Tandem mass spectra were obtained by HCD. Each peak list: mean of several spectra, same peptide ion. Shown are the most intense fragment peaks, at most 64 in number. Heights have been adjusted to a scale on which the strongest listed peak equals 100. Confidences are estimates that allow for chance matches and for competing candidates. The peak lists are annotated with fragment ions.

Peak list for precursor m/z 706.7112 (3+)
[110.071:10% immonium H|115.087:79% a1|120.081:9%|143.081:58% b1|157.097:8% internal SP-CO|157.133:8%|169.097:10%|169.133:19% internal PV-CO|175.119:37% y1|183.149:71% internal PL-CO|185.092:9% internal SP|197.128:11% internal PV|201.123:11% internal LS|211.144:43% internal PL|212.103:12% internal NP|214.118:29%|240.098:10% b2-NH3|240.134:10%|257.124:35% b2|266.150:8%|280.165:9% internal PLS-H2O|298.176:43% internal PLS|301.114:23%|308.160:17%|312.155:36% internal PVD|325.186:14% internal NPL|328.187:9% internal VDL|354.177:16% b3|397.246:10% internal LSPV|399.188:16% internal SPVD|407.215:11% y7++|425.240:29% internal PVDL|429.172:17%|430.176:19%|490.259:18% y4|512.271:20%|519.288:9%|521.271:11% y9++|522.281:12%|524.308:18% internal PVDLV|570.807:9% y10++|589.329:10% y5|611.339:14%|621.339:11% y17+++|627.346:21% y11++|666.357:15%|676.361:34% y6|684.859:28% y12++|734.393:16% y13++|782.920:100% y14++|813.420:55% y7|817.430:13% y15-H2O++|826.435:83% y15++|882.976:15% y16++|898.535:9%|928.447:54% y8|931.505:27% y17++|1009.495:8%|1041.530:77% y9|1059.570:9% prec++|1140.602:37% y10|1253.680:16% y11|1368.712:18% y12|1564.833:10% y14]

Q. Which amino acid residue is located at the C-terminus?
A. Arginine, written R.

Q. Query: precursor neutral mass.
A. That works out to 2117.112 Da: (m/z − 1.00728) × 3.

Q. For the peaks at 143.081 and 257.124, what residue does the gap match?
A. The peaks are 114.043 apart, matching asparagine (N) with residue mass 114.043.

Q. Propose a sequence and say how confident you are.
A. (carb)-VNPLSPVDLVIDHSVTVDR
Posterior probability: 0.99
Other candidates: none